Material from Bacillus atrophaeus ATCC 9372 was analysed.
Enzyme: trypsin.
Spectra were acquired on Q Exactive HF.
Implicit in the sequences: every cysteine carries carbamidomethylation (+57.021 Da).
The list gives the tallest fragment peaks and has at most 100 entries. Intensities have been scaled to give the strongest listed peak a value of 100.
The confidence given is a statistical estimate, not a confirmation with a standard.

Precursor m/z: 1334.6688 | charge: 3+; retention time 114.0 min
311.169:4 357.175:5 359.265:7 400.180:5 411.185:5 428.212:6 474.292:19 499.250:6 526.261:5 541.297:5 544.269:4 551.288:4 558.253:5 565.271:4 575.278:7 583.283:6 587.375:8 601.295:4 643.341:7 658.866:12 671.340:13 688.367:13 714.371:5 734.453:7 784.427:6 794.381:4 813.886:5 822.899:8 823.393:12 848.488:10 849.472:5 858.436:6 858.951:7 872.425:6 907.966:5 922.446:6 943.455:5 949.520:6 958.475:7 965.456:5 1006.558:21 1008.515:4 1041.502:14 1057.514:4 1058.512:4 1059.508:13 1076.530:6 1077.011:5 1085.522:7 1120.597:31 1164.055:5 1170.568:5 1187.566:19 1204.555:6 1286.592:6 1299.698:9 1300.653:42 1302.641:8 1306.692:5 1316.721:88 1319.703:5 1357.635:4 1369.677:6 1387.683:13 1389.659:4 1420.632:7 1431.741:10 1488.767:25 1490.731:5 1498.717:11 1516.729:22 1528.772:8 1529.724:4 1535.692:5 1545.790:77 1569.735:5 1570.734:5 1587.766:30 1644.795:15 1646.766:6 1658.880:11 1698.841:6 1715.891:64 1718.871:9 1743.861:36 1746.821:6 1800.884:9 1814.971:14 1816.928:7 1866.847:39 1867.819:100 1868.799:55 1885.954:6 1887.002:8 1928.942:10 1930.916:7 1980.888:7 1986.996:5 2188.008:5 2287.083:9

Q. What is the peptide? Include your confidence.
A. SGTLTYEAVHQLSEAGVGQSTAVGIGGDPVNGTNFIDVLK (99%)

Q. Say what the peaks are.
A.
311.169  internal PVN
357.175  internal EAGV
359.265  y3
474.292  y4
583.283  internal PVNGTN
587.375  y5
658.866  y12 2+
734.453  y6
794.381  b15 2+
813.886  b16-H2O 2+
822.899  b16 2+
823.393  b8
848.488  y7
858.436  y17 2+
872.425  b17 2+
922.446  b9
949.520  y8
1006.558  y9
1041.502  b10-H2O
1059.508  b10
1085.522  b22-H2O 2+
1120.597  y10
1164.055  b24-NH3 2+
1187.566  b11
1299.698  y12-NH3
1300.653  b12
1316.721  y12
1369.677  b13-H2O
1387.683  b13
1431.741  y13
1488.767  y14
1498.717  b31 2+
1516.729  b14
1528.772  y15-NH3
1545.790  y15
1569.735  b15-H2O
1570.734  b15-NH3
1587.766  b15
1644.795  b16
1658.880  y16
1698.841  y17-NH3
1715.891  y17
1743.861  b17
1800.884  b18
1814.971  y18
1928.942  b19
2188.008  b22
2287.083  b23